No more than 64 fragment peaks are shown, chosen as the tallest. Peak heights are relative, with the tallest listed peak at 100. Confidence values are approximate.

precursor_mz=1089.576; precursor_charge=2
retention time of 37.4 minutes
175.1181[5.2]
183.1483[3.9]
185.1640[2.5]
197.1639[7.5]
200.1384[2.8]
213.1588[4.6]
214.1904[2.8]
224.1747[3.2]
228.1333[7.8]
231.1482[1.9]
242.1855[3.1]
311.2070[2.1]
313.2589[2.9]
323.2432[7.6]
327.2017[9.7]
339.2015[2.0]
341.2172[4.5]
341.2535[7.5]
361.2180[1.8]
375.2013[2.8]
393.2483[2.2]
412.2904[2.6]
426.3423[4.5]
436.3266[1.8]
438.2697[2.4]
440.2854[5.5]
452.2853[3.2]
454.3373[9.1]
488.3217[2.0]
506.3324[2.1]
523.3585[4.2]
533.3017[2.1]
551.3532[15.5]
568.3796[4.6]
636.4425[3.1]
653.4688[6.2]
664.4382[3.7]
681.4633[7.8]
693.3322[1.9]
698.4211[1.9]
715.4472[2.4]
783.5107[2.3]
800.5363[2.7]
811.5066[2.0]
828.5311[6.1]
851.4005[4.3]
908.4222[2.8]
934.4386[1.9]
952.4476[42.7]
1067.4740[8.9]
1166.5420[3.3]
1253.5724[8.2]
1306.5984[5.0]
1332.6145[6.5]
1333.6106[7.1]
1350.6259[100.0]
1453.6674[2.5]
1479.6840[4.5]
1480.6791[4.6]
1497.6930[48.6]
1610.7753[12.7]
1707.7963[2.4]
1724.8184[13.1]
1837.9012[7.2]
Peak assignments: 175.12 is y1 +R | 361.22 is y3 +SV | 533.30 is y5 +AT | 693.33 is y6 +C[Carbamidomethyl] | 851.40 is y8 +GT | 952.45 is y9 +T | 1067.47 is y10 +D | 1166.54 is y11 +V | 1253.57 is y12 +S | 1350.63 is y13 +P | 1497.69 is y14 +F | 1610.78 is y15 +I | 1724.82 is y16 +N | 1837.90 is y17 +L | 242.19 is b2 +KL | 341.25 is b3 +V | 454.34 is b4 +L | 568.38 is b5 +N | 681.46 is b6 +I | 828.53 is b7 +F | 934.44 is y9-H2O | 1332.61 is y13-H2O | 1333.61 is y13-NH3 | 1479.68 is y14-H2O | 1480.68 is y14-NH3 | 1707.80 is y16-NH3 | 224.17 is b2-H2O | 323.24 is b3-H2O | 436.33 is b4-H2O | 551.35 is b5-NH3 | 664.44 is b6-NH3 | 811.51 is b7-NH3 | 214.19 is a2 | 313.26 is a3 | 426.34 is a4 | 653.47 is a6 | 800.54 is a7 | 185.16 is int(LV-CO) | 200.14 is int(LN-CO) | 213.16 is int(LV) | 228.13 is int(LN) | 327.20 is int(VLN) | 341.22 is int(LNI) | 375.20 is int(NIF) | 440.29 is int(LVLN)
First choice: KLVLNIFPSVDTGTC[Carbamidomethyl]ATSVR
How sure: 0.99
PTMs: carbamidomethylation on C15; Formula: C95H160N26O30S; Monoisotopic mass: 2177.1514 Da; Source protein: Thiol peroxidase (tpx, A5FI25); Protein positions: 46-65; Neutral mass: 2177.137 Da

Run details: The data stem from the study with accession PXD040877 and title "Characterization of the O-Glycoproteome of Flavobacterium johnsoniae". The analysed material came from Flavobacterium johnsoniae UW101. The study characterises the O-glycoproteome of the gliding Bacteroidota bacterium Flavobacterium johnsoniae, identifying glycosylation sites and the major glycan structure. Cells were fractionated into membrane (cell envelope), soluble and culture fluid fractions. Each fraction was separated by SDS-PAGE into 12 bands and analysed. Conditions of this sample: strain: UW101; material: soluble fraction; extract: SDS-PAGE gel bands, trypsin digest. Digestion was done with trypsin. Instrument for these spectra: Orbitrap Fusion Lumos.